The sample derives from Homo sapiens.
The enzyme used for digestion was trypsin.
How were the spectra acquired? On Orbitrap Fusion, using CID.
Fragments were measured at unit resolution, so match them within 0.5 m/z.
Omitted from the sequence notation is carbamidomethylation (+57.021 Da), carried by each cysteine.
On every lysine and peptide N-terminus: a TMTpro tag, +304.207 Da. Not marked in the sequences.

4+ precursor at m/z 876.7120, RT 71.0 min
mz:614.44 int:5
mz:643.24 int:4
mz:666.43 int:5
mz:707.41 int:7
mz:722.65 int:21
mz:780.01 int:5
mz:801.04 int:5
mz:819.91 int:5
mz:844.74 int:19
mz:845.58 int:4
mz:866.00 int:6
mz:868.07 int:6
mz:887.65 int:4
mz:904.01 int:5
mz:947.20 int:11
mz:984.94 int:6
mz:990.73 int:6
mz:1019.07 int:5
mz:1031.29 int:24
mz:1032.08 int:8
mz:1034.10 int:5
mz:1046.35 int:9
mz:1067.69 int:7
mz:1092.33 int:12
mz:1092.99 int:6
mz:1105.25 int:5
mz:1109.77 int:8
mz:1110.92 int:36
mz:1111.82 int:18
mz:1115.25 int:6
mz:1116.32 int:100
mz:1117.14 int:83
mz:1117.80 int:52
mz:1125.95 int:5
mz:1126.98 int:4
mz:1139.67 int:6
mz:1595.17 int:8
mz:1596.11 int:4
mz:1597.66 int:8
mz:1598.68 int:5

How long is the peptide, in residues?
It contains 20 residues.

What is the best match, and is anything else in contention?
TEETSKETSESQDSEKENTK [0.99]

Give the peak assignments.
666.43  y3+
614.44  y5++
722.65  y7++
780.01  y8++
887.65  y10++
1046.35  y13++
1110.92  y14++
990.73  y18+++
707.41  b7++
866.00  b10++
1031.29  b13++
947.20  b17+++

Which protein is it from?
Small ribosomal subunit protein mS31 (MRPS31, Q92665), residues 77 to 96.

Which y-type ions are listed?
y3, y5, y7, y8, y10, y13, y14 and y18.

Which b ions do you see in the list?
b7, b10, b13 and b17.